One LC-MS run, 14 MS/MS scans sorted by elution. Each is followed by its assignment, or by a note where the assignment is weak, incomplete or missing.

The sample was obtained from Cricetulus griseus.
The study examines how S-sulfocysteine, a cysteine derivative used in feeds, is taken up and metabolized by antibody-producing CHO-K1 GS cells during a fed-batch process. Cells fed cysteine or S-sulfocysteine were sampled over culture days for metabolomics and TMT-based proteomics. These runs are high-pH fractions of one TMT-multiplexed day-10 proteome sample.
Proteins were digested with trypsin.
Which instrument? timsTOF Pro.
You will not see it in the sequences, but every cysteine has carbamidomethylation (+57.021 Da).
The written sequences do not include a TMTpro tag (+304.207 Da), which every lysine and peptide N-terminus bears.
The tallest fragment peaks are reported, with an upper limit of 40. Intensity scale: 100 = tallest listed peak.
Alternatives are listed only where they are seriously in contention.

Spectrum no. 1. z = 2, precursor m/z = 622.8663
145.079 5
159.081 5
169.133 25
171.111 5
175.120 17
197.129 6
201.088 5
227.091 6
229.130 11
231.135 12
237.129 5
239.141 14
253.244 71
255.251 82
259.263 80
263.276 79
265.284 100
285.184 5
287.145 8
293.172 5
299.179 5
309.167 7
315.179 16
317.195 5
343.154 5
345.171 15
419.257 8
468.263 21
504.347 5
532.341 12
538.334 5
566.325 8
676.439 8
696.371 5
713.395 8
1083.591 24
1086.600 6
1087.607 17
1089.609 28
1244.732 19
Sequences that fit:
1) NLPVAEAAR 90%
Elemental formula: C48[13C]7H94N14[15N]2O16
Error: -2.3 ppm
Protein: Catalase (Cat, G3GYY6)
Location: 272-280
Measured neutral mass: 1243.718 Da
Identified fragments: 175.120 [y1] | 229.130 [y2-17] | 317.195 [y3] | 419.257 [b1] | 504.347 [a2] | 532.341 [b2] | 696.371 [y7-17] | 713.395 [y7] | 1244.732 [p]

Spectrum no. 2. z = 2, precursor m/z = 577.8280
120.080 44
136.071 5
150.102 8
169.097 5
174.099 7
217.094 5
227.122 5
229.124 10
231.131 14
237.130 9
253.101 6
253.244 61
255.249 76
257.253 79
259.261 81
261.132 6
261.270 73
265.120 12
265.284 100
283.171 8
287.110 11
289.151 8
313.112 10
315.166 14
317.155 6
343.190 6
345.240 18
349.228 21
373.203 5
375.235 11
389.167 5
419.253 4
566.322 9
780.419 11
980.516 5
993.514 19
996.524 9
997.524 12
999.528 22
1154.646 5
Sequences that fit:
1) NFVDTVR 85%
Elemental formula: C45[13C]7H84N12[15N]2O15
Error: -0.1 ppm
Measured neutral mass: 1153.641 Da
Identified fragments: 120.080 [imm(F)] | 375.235 [y3] | 419.253 [b1] | 566.322 [b2] | 780.419 [b4] | 1154.646 [p]

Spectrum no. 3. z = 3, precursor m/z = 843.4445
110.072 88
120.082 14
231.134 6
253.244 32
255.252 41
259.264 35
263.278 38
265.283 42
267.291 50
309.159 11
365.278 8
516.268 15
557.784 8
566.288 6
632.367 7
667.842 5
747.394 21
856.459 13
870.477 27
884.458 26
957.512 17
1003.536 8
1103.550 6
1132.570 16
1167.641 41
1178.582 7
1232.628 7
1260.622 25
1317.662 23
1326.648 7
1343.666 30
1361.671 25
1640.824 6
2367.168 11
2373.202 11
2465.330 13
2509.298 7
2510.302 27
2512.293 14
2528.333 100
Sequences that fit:
1) GAQADHFTQTPLSPGSQVQVR 90%
Elemental formula: C103[13C]7H175N31[15N]2O35
Error: +0.5 ppm
Protein: Alanyl-tRNA editing protein Aarsd1 (LOC100752322, G3HLZ7)
Location: 76-96
Measured neutral mass: 2527.312 Da
Identified fragments: 110.072 [imm(H)] | 120.082 [imm(F)] | 516.268 [b7^2] | 557.784 [b8-18^2] | 632.367 [b4] | 747.394 [b5] | 856.459 [a6] | 870.477 [y8] | 884.458 [b6] | 957.512 [y9] | 1132.570 [b8] | 1167.641 [y11] | 1232.628 [a9] | 1260.622 [b9] | 1343.666 [b10-18] | 1361.671 [b10] | 1640.824 [b13-18]

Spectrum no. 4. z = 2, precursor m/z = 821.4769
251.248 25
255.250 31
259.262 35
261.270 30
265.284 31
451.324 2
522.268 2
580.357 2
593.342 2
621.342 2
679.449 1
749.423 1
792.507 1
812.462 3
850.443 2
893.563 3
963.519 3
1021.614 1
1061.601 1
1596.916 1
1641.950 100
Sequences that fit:
1) GCVQTLVEK 90%
Elemental formula: C59[13C]14H126N14[15N]4O21S
Error: -1.5 ppm
Measured neutral mass: 1640.939 Da
Identified fragments: 451.324 [y1] | 522.268 [b2] | 580.357 [y2] | 593.342 [a3] | 621.342 [b3] | 792.507 [y4] | 812.462 [p-18^2] | 850.443 [b5] | 893.563 [y5] | 963.519 [b6] | 1021.614 [y6] | 1641.950 [p]

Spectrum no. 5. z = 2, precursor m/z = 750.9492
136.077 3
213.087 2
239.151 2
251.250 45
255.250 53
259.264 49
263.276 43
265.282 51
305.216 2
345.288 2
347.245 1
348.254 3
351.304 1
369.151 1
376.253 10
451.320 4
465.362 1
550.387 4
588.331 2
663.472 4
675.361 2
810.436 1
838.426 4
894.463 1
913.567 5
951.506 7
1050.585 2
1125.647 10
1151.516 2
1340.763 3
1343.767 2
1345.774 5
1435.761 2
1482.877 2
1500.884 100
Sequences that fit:
1) APDSYIVK 90%
Elemental formula: C57[13C]14H115N11[15N]4O19
Error: -0.4 ppm
Measured neutral mass: 1499.884 Da
Identified fragments: 136.077 [imm(Y)] | 305.216 [cleaved tag] | 348.254 [a1] | 376.253 [b1] | 451.320 [y1] | 550.387 [y2] | 588.331 [b3] | 663.472 [y3] | 675.361 [b4] | 810.436 [a5] | 838.426 [b5] | 913.567 [y5] | 951.506 [b6] | 1050.585 [b7] | 1125.647 [y7] | 1500.884 [p]

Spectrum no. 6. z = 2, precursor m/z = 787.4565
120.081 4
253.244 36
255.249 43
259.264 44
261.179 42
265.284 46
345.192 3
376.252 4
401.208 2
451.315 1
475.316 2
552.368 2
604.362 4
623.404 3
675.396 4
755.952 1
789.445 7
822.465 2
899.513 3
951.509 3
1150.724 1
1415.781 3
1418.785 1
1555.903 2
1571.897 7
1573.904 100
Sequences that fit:
1) AVEAFEATK 90%
Elemental formula: C59[13C]14H118N12[15N]4O21
Error: -1.5 ppm
Protein: Sorbitol dehydrogenase (Sord, G3H0S4)
Location: 331-339
Measured neutral mass: 1572.898 Da
Identified fragments: 120.081 [imm(F)] | 376.252 [b1] | 451.315 [y1] | 475.316 [b2] | 552.368 [y2] | 604.362 [b3] | 623.404 [y3] | 675.396 [b4] | 822.465 [b5] | 899.513 [y5] | 951.509 [b6] | 1573.904 [p]

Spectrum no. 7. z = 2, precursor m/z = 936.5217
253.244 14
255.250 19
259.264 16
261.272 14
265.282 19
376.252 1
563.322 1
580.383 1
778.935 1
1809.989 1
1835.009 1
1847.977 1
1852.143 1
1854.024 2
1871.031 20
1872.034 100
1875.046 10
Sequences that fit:
1) AVSSCLEQLEK 60%
Measured neutral mass: 1871.029 Da
Identified fragments: 376.252 [b1] | 1872.034 [p]

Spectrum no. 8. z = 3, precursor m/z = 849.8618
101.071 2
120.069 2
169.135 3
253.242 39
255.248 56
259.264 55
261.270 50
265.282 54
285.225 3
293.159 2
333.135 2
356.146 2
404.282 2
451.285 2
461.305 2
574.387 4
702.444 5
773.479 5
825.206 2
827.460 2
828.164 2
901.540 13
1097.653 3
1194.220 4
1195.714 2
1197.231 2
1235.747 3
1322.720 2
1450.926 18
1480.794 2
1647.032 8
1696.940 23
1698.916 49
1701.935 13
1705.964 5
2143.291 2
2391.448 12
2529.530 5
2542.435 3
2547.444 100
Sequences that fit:
1) VGLQAQPVPEEIVKK 90%
Elemental formula: C98[13C]21H202N22[15N]6O31
Error: +0.7 ppm
Measured neutral mass: 2546.564 Da
Identified fragments: 101.071 [imm(Q)] | 404.282 [b1] | 461.305 [b2] | 574.387 [b3] | 702.444 [b4] | 773.479 [b5] | 901.540 [b6] | 1097.653 [b8] | 1450.926 [y7] | 1647.032 [y9]

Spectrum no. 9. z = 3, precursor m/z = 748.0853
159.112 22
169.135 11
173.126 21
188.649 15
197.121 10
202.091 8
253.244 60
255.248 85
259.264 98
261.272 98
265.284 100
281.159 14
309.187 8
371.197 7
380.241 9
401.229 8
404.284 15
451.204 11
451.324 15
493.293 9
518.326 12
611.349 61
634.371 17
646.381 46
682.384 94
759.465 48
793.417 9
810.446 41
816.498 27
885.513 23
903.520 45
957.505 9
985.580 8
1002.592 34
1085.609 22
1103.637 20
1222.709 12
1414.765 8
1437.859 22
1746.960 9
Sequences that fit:
1) VNQIGSVTESLQACK 75%
2) VNQIGSVTESIQACK 25%
These differ only by I and L, which have the same mass.
Measured neutral mass: 2241.234 Da
Identified fragments (top candidate): 404.284 [b1] | 451.324 [y1] | 518.326 [b2] | 611.349 [y2] | 646.381 [b3] | 682.384 [y3] | 759.465 [b4] | 793.417 [y4-17] | 810.446 [y4] | 816.498 [b5] | 885.513 [b6-18] | 903.520 [b6] | 985.580 [b7-17] | 1002.592 [b7] | 1085.609 [b8-18] | 1103.637 [b8] | 1414.765 [b11-18]

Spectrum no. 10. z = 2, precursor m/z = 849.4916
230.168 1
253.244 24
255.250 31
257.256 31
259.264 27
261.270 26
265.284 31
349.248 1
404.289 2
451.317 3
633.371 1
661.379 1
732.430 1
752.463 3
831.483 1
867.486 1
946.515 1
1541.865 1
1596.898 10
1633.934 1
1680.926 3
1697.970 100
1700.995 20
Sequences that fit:
1) VQEAVDAMVK 90%
Elemental formula: C62[13C]14H130N14[15N]4O22S
Error: +0.4 ppm
Protein: Protein FAM136A (Fam136a, A0A3L7GSN2)
Location: 9-18
Measured neutral mass: 1696.969 Da
Identified fragments: 451.317 [y1] | 661.379 [b3] | 732.430 [b4] | 752.463 [y4] | 831.483 [b5] | 867.486 [y5] | 946.515 [b6] | 1697.970 [p]

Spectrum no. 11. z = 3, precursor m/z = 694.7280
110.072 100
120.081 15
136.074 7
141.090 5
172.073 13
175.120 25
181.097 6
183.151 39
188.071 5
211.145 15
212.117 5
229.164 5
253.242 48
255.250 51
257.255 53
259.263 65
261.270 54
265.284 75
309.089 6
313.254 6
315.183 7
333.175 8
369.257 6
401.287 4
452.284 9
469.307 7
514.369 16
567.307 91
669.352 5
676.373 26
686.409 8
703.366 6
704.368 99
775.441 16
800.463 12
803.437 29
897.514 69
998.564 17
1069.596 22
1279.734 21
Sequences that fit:
1) FDHVPLATPNGDILIR 99%
Elemental formula: C89[13C]7H153N23[15N]2O26
Error: +1.3 ppm
Measured neutral mass: 2081.162 Da
Identified fragments: 110.072 [imm(H)] | 120.081 [imm(F)] | 172.073 [internal-NG] | 175.120 [y1] | 183.151 [internal-PL-28] | 211.145 [internal-PL] | 401.287 [y3] | 452.284 [b1] | 514.369 [y4] | 567.307 [b2] | 676.373 [a3] | 686.409 [y6] | 704.368 [b3] | 775.441 [a4] | 800.463 [y7] | 803.437 [b4] | 897.514 [y8] | 998.564 [y9] | 1069.596 [y10] | 1279.734 [y12]

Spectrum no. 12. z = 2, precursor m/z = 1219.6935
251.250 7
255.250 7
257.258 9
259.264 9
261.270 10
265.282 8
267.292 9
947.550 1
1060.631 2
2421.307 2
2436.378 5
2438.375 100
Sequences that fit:
1) QTQVSVLPEGGETPLFK 60%
Measured neutral mass: 2437.372 Da
Identified fragments: 947.550 [b6] | 1060.631 [b7] | 2438.375 [p]

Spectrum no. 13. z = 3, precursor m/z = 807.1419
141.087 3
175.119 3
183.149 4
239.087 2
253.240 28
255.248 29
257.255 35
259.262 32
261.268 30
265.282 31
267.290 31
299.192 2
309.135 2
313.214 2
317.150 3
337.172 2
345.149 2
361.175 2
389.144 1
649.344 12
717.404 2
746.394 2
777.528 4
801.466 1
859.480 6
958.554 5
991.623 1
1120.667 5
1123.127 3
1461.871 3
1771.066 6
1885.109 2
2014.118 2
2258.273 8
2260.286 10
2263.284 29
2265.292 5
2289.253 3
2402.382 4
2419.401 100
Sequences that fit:
1) TENPLVLIDEVDKIGR 90%
Elemental formula: C95[13C]14H185N23[15N]4O33
Error: +2.5 ppm
Protein: Lon protease homolog, mitochondrial (Lonp1, A0A9J7G0I4)
Location: 582-597
Measured neutral mass: 2418.404 Da
Identified fragments: 175.119 [y1] | 649.344 [b3] | 746.394 [b4] | 777.528 [y4] | 801.466 [p-17^3] | 859.480 [b5] | 958.554 [b6] | 991.623 [y6] | 1120.667 [y7] | 1461.871 [y10] | 1771.066 [y13] | 1885.109 [y14] | 2419.401 [p]

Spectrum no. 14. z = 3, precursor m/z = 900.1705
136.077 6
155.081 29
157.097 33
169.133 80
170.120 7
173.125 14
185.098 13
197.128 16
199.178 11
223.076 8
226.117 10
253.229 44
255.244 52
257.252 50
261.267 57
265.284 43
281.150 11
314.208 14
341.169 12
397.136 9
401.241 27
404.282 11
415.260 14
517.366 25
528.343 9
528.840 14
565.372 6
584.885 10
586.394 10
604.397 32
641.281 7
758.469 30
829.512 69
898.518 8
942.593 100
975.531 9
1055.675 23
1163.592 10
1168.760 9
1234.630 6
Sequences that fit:
1) VISPGALLLQQDQQSSLSQSPVV 90%
Elemental formula: C112[13C]7H201N29[15N]2O39
Error: +0.9 ppm
Protein: Mitotic checkpoint serine/threonine-protein kinase BUB1 beta (LOC100754771, A0A9J7G969)
Location: 1043-1065
Measured neutral mass: 2697.490 Da
Identified fragments: 226.117 [internal-PGA] | 314.208 [y3] | 401.241 [y4] | 404.282 [b1] | 517.366 [b2] | 565.372 [internal-PGALLL] | 604.397 [b3] | 758.469 [b5] | 829.512 [b6] | 942.593 [b7] | 1055.675 [b8] | 1168.760 [b9]